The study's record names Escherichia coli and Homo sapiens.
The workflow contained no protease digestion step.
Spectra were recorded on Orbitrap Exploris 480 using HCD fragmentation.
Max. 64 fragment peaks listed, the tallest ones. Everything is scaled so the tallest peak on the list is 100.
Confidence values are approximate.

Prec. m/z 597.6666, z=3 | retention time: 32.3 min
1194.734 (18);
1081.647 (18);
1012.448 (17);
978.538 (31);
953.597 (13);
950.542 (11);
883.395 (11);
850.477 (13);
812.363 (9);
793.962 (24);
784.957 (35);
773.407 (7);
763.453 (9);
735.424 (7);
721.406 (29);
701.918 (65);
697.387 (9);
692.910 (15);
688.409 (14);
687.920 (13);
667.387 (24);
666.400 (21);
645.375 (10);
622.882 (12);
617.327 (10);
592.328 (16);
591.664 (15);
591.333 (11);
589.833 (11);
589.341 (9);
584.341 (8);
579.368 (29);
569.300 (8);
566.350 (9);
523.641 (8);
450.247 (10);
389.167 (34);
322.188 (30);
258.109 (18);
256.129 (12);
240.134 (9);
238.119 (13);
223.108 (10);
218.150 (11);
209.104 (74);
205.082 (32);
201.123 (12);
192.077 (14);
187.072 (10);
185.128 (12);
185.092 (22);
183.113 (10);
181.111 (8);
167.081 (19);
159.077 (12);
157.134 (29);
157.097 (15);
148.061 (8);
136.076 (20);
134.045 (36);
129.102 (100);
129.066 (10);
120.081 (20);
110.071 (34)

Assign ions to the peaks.
134.05 (y1 +D), 205.08 (y2 +A), 389.17 (y4 +PS), 773.41 (y8), 209.10 (b2 +AH), 322.19 (b3 +L), 450.25 (b4 +Q), 622.88 (b12^2+), 666.40 (b13^2+ +S), 701.92 (b14^2+ +A), 793.96 (b16^2+ +PS), 187.07 (y2-H2O), 692.91 (b14-H2O^2+), 784.96 (b16-H2O^2+), 181.11 (a2), 591.66 (prec-H2O^3+), 238.12 (int SAP-H2O), 256.13 (int SAP), 110.07 (imm H)

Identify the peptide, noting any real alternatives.
* AHLQGGAKRVIISAPSAD - confident, 99%

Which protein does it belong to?
Glyceraldehyde-3-phosphate dehydrogenase (GAPDH, P04406, Homo sapiens), residues 110 to 127.

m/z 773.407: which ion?
Peak m/z 773.407 -> y8: the last 8 residues (IISAPSAD), charge 1+.